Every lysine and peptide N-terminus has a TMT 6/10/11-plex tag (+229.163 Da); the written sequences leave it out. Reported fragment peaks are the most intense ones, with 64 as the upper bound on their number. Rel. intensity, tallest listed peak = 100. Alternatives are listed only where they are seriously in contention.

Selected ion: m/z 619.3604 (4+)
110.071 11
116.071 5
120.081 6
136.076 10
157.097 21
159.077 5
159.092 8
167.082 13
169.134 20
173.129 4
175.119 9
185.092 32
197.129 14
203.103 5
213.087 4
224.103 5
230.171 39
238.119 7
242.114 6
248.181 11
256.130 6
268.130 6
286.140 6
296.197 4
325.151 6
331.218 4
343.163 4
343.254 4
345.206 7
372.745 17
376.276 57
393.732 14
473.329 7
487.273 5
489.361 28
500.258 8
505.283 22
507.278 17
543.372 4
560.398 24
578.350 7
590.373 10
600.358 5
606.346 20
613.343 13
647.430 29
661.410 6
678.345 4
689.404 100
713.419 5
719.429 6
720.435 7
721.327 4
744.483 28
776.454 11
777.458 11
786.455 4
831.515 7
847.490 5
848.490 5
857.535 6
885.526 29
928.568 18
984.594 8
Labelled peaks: y1 +K 376.276 | y2 +I 489.361 | y3 +A 560.398 | y4 +S 647.430 | y5 +P 744.483 | y5^2+ 372.745 | y6 +S 831.515 | y7 +P 928.568 | b1 +T 331.218 | b3 +SS 505.283 | b5 +LA 689.404 | b6 +P 786.455 | b7 +V 885.526 | b8 +V 984.594 | y3-NH3 543.372 | b3-H2O 487.273 | b4-H2O 600.358 | a5 661.410 | a7 857.535 | int(VG) 157.097 | int(GT) 159.077 | int(PS-H2O) 167.082 | int(PV-CO) 169.134 | int(PS) 185.092 | int(PV) 197.129 | int(TT) 203.103 | int(PSA-H2O) 238.119 | int(PSA) 256.130 | int(TPS-H2O) 268.130 | int(TPS) 286.140 | int(PVV) 296.197 | int(SPSA) 343.163 | cleaved tag 230.171
Best candidate: TSSLAPVVGTTTTTPSPSAIK
ID confidence: very high
Elemental formula: C103[13C]8H190N24[15N]2O36; Calculated mass: 2473.4045 Da; Precursor mass error: +3.2 ppm; Matched intensity: 70%; Bond coverage: 13 of 20; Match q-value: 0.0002; From protein: Proline-rich protein PRCC (PRCC, Q92733); Observed mass: 2473.412 Da
Looks chimeric with: YNVLGAETVLNQM[+15.9949]R (3+), giving y1 175.119 | b2 507.278 | b3 606.346 | b4 719.429 | b5 776.454 | b6 847.490

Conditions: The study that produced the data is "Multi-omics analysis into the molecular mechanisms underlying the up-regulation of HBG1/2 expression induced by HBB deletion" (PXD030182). Sample species: Homo sapiens. Experimental condition: strain: HUDEP2; material: cells; mixed conditions: wild type and HBB knockout. The enzyme used for digestion was trypsin. The instrument was LTQ Orbitrap, and the fragmentation method was HCD.